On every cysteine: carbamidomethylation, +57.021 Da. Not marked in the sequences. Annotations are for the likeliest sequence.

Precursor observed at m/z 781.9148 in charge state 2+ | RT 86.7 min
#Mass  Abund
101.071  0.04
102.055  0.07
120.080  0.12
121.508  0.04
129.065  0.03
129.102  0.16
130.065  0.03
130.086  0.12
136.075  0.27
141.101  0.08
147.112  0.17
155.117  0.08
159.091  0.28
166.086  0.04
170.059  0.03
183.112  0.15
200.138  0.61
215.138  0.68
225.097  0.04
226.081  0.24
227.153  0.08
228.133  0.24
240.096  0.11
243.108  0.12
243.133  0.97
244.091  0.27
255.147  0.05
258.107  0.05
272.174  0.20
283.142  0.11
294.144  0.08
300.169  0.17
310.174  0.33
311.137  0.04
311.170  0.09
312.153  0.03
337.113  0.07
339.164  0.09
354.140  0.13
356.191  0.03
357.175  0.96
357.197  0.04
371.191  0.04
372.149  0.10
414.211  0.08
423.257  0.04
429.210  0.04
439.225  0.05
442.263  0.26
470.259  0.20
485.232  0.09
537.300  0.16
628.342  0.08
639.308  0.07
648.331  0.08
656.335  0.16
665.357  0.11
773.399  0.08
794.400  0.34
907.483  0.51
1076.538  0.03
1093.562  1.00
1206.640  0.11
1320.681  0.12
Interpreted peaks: [(147.112, "y1 +K"), (310.174, "y2 +Y"), (423.257, "y3 +I"), (537.300, "y4 +N"), (665.357, "y5 +Q"), (794.400, "y6 +E"), (907.483, "y7 +L"), (1093.562, "y8 +W"), (1206.640, "y9 +I"), (1320.681, "y10 +N"), (243.133, "b2 +IE"), (357.175, "b3 +N"), (470.259, "b4 +I"), (656.335, "b5 +W"), (129.102, "y1-H2O"), (130.086, "y1-NH3"), (648.331, "y5-NH3"), (1076.538, "y8-NH3"), (339.164, "b3-H2O"), (639.308, "b5-NH3"), (215.138, "a2"), (442.263, "a4"), (628.342, "a5"), (773.399, "p-NH3++"), (200.138, "internal NI-CO"), (226.081, "internal EN-H2O"), (228.133, "internal NI"), (240.096, "internal EQ-H2O"), (243.108, "internal QN"), (244.091, "internal EN"), (258.107, "internal EQ"), (272.174, "internal IW-CO"), (300.169, "internal IW"), (354.140, "internal EQN-H2O"), (356.191, "internal QNI"), (371.191, "internal LEQ"), (372.149, "internal EQN"), (414.211, "internal NIW"), (429.210, "internal WLE"), (485.232, "internal LEQN"), (101.071, "imm Q"), (102.055, "imm E"), (136.075, "imm Y"), (159.091, "imm W")]
ID: IENIWLEQNIYK (0.99)
Elemental formula: C73H111N17O21
Calculated mass: 1561.8140 Da
Backbone bonds with an ion: 10 of 11
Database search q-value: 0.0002
Taxon: Brugia malayi
Order taken from the database: I1-E2

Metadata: Sample: Brugia malayi. Experimental condition: material: whole worms; time: adult female; treatment: PNGase F deglycosylation in 18O water; extract: total tryptic peptides (no enrichment). Proteins were cut into peptides with trypsin. Peptides were fragmented with HCD and the spectra were recorded on Q Exactive.